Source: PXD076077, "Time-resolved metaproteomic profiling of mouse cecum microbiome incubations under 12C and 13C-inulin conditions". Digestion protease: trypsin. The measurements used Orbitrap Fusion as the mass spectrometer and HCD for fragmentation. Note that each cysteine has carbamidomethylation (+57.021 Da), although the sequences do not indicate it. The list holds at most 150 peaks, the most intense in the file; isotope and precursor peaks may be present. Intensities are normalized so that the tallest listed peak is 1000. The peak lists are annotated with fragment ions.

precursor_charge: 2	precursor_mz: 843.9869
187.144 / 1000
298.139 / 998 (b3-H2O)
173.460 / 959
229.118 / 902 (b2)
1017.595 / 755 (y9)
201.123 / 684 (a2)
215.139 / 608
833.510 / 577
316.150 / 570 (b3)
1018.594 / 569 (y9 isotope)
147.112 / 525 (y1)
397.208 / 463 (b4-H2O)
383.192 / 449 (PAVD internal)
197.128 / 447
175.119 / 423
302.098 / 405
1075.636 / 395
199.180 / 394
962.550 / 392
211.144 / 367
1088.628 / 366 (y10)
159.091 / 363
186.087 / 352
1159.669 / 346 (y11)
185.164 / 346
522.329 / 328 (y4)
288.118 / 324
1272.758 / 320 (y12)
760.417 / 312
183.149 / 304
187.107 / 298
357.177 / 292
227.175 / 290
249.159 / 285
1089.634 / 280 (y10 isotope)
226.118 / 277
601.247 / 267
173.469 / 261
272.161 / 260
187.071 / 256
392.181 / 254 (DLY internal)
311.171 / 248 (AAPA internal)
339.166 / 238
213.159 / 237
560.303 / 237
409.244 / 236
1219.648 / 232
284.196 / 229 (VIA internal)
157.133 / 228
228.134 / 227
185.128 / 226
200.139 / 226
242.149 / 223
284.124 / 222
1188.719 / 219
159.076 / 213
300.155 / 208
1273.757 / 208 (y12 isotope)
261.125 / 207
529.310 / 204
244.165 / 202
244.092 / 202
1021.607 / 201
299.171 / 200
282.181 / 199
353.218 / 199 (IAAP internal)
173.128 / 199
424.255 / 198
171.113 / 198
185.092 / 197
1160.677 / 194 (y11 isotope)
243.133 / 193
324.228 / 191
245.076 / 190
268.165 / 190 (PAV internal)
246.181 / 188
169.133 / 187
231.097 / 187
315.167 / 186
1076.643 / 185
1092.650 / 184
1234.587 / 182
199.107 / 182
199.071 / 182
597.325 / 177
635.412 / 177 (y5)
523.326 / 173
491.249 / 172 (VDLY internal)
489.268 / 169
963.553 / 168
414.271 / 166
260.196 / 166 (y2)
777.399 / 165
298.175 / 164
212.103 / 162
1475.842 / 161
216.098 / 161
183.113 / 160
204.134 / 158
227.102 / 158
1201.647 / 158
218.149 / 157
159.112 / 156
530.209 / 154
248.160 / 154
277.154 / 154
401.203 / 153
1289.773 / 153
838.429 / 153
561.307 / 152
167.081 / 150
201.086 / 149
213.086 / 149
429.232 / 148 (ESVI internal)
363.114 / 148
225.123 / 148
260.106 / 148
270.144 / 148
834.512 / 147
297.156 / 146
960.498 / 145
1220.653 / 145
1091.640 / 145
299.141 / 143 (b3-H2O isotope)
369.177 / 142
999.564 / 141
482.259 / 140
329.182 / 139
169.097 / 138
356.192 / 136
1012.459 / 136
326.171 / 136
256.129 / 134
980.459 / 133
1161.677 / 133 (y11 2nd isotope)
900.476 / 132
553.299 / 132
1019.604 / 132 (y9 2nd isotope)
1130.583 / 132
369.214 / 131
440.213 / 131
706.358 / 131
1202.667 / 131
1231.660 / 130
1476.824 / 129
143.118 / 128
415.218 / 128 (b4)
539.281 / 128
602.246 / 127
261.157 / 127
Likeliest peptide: VESVIAAPAVDLYVLK, 99%
Matched intensity: 28%
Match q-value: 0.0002
Measured neutral mass: 1685.959 Da
Order not shown by the fragments: V1-E2, P8-D11, Y13-V14